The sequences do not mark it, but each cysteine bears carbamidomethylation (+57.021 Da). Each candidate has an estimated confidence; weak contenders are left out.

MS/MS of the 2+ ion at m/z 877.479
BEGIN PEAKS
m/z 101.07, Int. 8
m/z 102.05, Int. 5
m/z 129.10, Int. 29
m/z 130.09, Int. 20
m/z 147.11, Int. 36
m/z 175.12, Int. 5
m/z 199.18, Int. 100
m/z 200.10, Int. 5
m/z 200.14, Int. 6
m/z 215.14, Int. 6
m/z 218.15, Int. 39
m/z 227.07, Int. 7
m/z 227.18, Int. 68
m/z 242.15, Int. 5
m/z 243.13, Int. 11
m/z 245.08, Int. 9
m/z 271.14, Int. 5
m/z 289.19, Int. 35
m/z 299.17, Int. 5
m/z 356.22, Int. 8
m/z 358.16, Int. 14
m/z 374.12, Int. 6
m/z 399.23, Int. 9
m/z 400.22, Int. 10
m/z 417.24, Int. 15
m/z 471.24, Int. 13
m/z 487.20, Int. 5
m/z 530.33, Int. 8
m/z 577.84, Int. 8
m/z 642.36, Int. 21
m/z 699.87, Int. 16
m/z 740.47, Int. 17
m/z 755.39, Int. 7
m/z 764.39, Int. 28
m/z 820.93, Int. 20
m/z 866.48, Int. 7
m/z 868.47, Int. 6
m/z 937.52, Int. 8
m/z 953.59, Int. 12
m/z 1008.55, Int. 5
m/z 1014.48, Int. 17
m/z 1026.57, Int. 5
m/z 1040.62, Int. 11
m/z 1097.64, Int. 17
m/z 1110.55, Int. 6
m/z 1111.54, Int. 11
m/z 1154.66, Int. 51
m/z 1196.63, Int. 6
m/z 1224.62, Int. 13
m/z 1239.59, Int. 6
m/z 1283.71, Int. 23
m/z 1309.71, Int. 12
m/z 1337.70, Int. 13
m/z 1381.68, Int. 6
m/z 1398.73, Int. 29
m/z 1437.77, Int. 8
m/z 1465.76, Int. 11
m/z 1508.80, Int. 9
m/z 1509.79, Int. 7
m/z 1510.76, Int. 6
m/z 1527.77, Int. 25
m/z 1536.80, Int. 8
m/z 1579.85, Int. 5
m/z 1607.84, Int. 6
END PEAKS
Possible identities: {"LLEDEGGSGRPLLQAAK": 0.99}
Modifications: none
Elemental formula: C75H128N22O26
Protein: Talin-1 (TLN1, Q9Y490)
Residues: 597-613
Precursor neutral mass: 1752.943 Da
Interpreted peaks: 101.07 (imm. Q), 102.05 (imm. E), 129.10 (y_1-H2O), 130.09 (y_1-NH3), 147.11 (y_1), 199.18 (a_2), 200.10 (int. QA), 200.14 (y_2-H2O), 215.14 (int. LE-CO), 218.15 (y_2), 227.07 (int. ED-H2O), 227.18 (b_2), 242.15 (int. LQ), 243.13 (int. LE), 245.08 (int. ED), 271.14 (int. QAA), 289.19 (y_3), 356.22 (b_3), 358.16 (int. LED), 374.12 (int. EDE), 399.23 (y_4-H2O), 400.22 (y_4-NH3), 417.24 (y_4), 471.24 (b_4), 487.20 (int. LEDE), 530.33 (y_5), 577.84 (y_12²⁺), 642.36 (y_13²⁺), 699.87 (y_14²⁺), 740.47 (y_7), 755.39 (y_15-H2O²⁺), 764.39 (y_15²⁺), 820.93 (y_16²⁺), 868.47 (precursor-H2O²⁺), 953.59 (y_9), 1014.48 (b_10), 1040.62 (y_10), 1097.64 (y_11), 1111.54 (b_11), 1154.66 (y_12), 1196.63 (a_12), 1224.62 (b_12), 1283.71 (y_13), 1309.71 (a_13), 1337.70 (b_13), 1398.73 (y_14), 1437.77 (a_14), 1465.76 (b_14), 1508.80 (a_15), 1527.77 (y_15), 1536.80 (b_15), 1579.85 (a_16), 1607.84 (b_16)

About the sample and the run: The sample under study is from Homo sapiens. Experimental condition: clinical group: histologically normal; time: adult; material: lung; extract: basic reversed-phase peptide fractionation; method: basic reversed-phase fractionation, LTQ Orbitrap Velos; fraction: 11. Fragmentation mode: HCD.